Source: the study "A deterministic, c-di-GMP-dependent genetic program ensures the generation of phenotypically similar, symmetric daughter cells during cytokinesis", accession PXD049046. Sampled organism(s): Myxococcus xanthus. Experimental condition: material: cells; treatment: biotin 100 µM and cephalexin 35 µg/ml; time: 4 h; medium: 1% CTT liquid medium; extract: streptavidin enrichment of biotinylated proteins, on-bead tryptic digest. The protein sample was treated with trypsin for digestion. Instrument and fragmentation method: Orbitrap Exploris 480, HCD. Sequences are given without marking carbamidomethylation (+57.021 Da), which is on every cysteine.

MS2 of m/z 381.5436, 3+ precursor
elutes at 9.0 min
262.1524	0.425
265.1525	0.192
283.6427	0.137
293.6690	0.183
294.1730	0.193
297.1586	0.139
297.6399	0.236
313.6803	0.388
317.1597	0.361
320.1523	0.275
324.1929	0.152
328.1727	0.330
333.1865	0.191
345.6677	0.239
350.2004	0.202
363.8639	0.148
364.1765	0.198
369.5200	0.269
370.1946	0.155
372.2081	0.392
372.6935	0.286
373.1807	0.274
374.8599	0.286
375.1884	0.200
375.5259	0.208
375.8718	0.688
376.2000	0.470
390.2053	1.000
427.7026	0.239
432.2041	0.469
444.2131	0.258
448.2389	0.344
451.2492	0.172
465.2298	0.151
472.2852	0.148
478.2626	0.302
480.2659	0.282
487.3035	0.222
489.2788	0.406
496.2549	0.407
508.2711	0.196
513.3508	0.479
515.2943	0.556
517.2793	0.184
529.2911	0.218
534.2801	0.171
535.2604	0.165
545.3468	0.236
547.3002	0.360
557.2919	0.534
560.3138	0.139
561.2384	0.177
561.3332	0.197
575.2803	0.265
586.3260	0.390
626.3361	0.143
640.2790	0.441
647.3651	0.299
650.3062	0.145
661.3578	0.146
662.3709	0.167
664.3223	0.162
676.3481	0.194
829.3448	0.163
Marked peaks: y2 = 262.1524; y3 = 390.2053; y4 = 489.2788; y5 = 586.3260; y5++ = 293.6690; b4 = 444.2131; b5 = 557.2919; y3-NH3 = 373.1807; precursor-NH3+++ = 375.8718
Rank 1: AEKDIPVQSR [99%]
PTMs: none
Calculated monoisotopic mass: 1141.6091 Da
Error: -0.1 ppm
Matched intensity: 23%
Cleavages seen: 5 of 9
Precursor neutral mass: 1141.609 Da
Stretches of unproven order: A1-D4, S9-R10